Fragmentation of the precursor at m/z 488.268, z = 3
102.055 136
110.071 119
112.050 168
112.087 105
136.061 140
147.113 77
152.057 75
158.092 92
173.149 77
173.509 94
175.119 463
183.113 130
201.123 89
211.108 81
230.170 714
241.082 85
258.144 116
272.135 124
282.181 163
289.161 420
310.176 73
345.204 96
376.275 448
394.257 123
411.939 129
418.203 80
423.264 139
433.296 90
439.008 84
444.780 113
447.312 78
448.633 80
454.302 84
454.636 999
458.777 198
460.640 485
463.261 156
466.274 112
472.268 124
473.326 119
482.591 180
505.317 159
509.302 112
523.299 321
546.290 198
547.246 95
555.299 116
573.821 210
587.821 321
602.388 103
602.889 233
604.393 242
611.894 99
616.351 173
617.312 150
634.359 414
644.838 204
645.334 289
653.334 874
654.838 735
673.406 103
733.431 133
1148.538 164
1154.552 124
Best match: [TMT6plex]-AEK[TMT6plex]EEENR
Certainty: very strong, 99%
Calculated monoisotopic mass: 1461.7829 Da; Cleavages seen: 5 of 7; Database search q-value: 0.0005; Species: Homo sapiens; Observed mass: 1461.782 Da
Annotation: 175.119 [y1], 289.161 [y2], 418.203 [y3], 547.246 [y4], 394.257 [b3^2], 458.777 [b4^2], 523.299 [b5^2], 587.821 [b6^2], 644.838 [b7^2], 158.092 [y1-NH3], 272.135 [y2-NH3], 482.591 [p-NH3^3], 616.351 [EK[TMT6plex]E internal], 102.055 [immonium E], 112.087 [immonium R-NH3], 230.170 [whole tag], 645.334 [b7^2 M+1]

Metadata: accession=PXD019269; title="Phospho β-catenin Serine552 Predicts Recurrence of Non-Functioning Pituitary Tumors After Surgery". Source species: Homo sapiens. Conditions of this sample: material: pituitary tumour tissue; clinical group: non-functioning pituitary tumour; extract: TiO2 phosphopeptide enrichment; tmt channels: non-invasive/non-recurrent (126), invasive (127, 129), recurrent (130); fraction: bRPLC fraction 12. Digested with trypsin. Fragmentation: HCD; instrument: LTQ Orbitrap.